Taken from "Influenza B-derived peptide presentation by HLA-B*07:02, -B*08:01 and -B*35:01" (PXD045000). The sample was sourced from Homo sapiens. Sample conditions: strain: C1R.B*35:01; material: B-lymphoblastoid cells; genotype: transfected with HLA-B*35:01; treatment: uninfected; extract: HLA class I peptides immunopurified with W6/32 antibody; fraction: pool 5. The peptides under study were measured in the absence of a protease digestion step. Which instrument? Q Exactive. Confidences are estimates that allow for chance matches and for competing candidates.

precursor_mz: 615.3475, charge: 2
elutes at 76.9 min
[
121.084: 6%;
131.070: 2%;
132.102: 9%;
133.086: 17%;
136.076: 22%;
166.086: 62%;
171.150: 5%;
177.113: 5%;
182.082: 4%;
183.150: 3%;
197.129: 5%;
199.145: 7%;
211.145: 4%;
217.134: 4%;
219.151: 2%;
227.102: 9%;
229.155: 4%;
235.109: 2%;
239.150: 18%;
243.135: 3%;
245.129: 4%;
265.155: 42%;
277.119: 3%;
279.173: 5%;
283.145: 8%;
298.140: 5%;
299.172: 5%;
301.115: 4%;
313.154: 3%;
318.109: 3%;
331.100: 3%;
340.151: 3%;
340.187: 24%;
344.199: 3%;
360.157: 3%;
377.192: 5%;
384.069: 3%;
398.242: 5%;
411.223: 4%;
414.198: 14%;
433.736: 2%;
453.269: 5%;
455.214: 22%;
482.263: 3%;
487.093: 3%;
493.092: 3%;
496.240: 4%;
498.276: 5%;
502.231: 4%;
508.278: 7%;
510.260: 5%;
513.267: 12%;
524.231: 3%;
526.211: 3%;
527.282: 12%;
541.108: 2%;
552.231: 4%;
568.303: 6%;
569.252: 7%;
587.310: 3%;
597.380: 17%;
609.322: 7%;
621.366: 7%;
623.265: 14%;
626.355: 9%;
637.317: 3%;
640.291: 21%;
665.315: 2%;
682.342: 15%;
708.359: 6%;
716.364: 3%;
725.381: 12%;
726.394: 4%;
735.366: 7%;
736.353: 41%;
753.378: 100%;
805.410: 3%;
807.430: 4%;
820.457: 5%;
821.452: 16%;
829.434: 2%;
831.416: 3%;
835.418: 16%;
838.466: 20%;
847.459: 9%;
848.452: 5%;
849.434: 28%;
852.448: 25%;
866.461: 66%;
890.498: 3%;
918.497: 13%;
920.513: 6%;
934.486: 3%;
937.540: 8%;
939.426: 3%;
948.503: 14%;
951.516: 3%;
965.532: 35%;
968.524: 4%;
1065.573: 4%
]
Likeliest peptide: LPEIDNALVVF
Posterior probability: 99%
Monoisotopic mass: 1228.6703 Da; Mass error: +8.2 ppm; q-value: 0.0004; Protein: NADPH--cytochrome P450 reductase (POR, P16435); Protein positions: 125-135; Precursor neutral mass: 1228.680 Da; Order not fixed by the main ion series: L1-P2
Fragment annotation: b7 (753.378); b8 (866.461); y1 (166.086); y2 (265.155); b7-NH3 (736.353); b9 (965.532); b8-NH3 (849.434); b3 (340.187); internal-PEID (455.214); internal-PEIDNA (640.291); a8 (838.466); b6 (682.342); internal-IDNA (414.198); b9-NH3 (948.503); a7 (725.381); internal-PE (227.102); a9 (937.540); b7-H2O (735.366); internal-VV (199.145); b5 (568.303); b8-H2O (848.452); internal-VV-CO (171.150); internal-NAL (299.172); b4 (453.269); internal-NALV (398.242); internal-DNA (301.115); b2 (211.145); a2 (183.150); y8 (890.498); internal-EI (243.135); b6-NH3 (665.315)